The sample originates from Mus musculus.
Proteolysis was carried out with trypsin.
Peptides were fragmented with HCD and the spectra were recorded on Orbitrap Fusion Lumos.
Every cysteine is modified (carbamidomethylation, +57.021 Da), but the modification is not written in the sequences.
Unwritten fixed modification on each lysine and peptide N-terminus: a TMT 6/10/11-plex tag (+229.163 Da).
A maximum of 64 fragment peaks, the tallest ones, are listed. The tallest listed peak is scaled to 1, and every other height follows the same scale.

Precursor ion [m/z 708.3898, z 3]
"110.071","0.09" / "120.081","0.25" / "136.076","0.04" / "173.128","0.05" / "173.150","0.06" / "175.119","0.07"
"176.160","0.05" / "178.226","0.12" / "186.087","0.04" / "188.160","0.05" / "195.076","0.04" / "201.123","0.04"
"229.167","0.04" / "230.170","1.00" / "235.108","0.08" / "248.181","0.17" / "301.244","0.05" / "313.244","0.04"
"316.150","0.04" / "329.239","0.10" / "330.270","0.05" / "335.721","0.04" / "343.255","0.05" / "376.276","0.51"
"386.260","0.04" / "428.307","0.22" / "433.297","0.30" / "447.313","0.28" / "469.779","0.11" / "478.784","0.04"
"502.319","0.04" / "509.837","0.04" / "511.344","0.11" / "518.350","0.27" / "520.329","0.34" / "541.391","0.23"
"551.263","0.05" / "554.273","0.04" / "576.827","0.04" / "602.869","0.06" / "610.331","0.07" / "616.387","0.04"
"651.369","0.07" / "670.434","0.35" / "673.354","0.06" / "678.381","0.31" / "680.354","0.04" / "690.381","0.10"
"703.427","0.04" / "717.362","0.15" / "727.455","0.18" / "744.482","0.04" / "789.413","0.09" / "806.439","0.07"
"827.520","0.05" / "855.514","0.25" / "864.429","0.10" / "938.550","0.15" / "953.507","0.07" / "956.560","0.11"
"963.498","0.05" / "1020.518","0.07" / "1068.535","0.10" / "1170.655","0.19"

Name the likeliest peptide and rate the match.
VVIEGQTVDFQCAAK [secure]

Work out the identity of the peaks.
y1 (376.276), y2 (447.313), y3 (518.350), y4 (678.381), y5 (806.439), y6 (953.507), y7 (1068.535), b1 (329.239), b2 (428.307), b3 (541.391), b4 (670.434), b5 (727.455), b6 (855.514), b7 (956.560), b9 (1170.655), y5-NH3 (789.413), b7-H2O (938.550), a1 (301.244), a6 (827.520), TV-CO internal (173.128), GQ internal (186.087), TV internal (201.123), TVD internal (316.150), immonium F (120.081), whole tag (230.170)